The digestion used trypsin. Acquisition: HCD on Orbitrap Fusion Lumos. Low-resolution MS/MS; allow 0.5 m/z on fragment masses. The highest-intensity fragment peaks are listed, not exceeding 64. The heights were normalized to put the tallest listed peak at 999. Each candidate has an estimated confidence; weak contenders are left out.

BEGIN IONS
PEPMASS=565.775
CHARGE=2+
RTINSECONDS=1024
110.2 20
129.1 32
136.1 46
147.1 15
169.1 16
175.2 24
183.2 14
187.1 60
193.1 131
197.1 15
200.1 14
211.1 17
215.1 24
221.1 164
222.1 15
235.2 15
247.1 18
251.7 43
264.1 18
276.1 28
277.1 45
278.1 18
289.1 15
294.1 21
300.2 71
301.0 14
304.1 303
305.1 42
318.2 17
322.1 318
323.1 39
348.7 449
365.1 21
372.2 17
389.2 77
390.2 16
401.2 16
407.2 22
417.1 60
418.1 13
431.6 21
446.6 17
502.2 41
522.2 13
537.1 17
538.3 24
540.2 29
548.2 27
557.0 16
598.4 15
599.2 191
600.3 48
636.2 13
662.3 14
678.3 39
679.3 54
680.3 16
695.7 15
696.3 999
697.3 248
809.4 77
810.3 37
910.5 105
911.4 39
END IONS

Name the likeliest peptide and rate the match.
GYTLPPHCSR (prob. 99%)

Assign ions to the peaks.
110.2: Imm-H | 136.1: Imm-Y | 175.2: y1 | 193.1: a2 | 221.1: b2 | 294.1: a3 | 300.2: y5++ | 304.1: b3-H2O | 322.1: b3 | 348.7: y6++ | 365.1: y3 | 407.2: a4 | 417.1: b4-H2O | 418.1: b4-H2O isotope | 502.2: y4 | 599.2: y5 | 600.3: y5 isotope | 678.3: y6-H2O | 679.3: y6-NH3 | 680.3: y6-NH3 isotope | 696.3: y6 | 697.3: y6 isotope | 809.4: y7 | 810.3: y7 isotope | 910.5: y8 | 911.4: y8 isotope

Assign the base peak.
The annotation at m/z 696.3 is y6, which stands for the last 6 residues (PPHCSR), charge 1+.

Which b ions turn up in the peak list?
b2 and b3.

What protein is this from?
Creatine kinase M-type (CKM, P06732), residues 139 to 148.

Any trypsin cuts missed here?
Missed cleavages: none.